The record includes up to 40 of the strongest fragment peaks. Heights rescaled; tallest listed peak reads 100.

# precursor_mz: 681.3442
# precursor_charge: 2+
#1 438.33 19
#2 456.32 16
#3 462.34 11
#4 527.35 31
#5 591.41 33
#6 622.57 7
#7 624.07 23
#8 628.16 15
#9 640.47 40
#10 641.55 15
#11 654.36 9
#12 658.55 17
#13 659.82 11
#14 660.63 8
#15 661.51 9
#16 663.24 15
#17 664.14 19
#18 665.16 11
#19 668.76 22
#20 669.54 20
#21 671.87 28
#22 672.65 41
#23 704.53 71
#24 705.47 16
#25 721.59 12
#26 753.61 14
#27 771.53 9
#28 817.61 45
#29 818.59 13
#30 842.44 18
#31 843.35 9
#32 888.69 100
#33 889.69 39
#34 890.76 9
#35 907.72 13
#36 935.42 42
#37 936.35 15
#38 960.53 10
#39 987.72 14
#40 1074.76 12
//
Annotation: 888.69: y8, 704.53: y6, 817.61: y7, 672.65: precursor-18^2+, 640.47: b7-18, 889.69: y8 M+1, 591.41: y5, 527.35: b6-18, 658.55: b7, 705.47: y6 M+1, 456.32: b5-18, 641.55: b7-18 M+1, 753.61: b8-18, 987.72: y9, 818.59: y7 M+1, 1074.76: y10, 462.34: y4, 771.53: b8
Putative peptide: ESASVAILEEGEK 99%
PTMs: none; Formula: C57H96N14O24; Error: +1.2 ppm; Intensity explained: 61%; Cleavages seen: 7 of 12; Measured neutral mass: 1360.674 Da; Order not shown by the fragments: E1-A3, E10-K13

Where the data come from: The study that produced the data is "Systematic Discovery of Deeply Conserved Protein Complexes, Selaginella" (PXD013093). The sample was prepared from Selaginella moellendorffii. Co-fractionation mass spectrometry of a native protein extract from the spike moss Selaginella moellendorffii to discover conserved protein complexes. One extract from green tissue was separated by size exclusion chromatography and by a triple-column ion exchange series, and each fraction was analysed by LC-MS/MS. Experimental condition: run type: fraction series; material: green tissue; extract: native protein extract, size exclusion chromatography; fraction: SEC fraction 06. The sample was digested using trypsin. MS used: Orbitrap Fusion Lumos. Low-resolution MS/MS; allow 0.5 m/z on fragment masses.